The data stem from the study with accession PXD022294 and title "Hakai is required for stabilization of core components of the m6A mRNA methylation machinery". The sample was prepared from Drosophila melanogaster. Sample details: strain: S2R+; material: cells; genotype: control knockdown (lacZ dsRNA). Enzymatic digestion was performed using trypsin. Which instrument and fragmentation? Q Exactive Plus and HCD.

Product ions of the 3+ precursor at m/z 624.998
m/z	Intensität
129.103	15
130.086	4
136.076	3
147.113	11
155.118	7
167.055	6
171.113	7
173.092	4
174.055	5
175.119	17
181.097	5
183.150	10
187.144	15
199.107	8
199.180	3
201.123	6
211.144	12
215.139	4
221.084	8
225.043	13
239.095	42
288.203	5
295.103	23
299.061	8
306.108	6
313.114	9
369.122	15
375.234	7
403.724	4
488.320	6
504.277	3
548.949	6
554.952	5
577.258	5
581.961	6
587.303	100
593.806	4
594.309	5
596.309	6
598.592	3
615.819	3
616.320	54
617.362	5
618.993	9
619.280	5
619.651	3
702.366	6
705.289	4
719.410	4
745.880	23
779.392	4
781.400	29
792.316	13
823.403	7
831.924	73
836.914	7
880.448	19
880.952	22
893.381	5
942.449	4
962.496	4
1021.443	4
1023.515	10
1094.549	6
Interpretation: LPTASSGRDEENKLSLR (99%)
Mods: none | Intensity explained: 47% | Residues whose order the peaks leave open: S6-K13
Ions assigned: y1+ +R at 175.119 | y2+ +L at 288.203 | y3+ +S at 375.234 | y4+ +L at 488.320 | y12++ at 702.366 | y13++ +S at 745.880 | y14++ +A at 781.400 | y15++ +T at 831.924 | y15+++ at 554.952 | y16++ +P at 880.448 | y16+++ at 587.303 | b2+ +LP at 211.144 | y15-NH3++ at 823.403 | b7-H2O+ at 596.309 | a2+ at 183.150 | parent-H2O+++ at 618.993 | y16++ iso1 at 880.952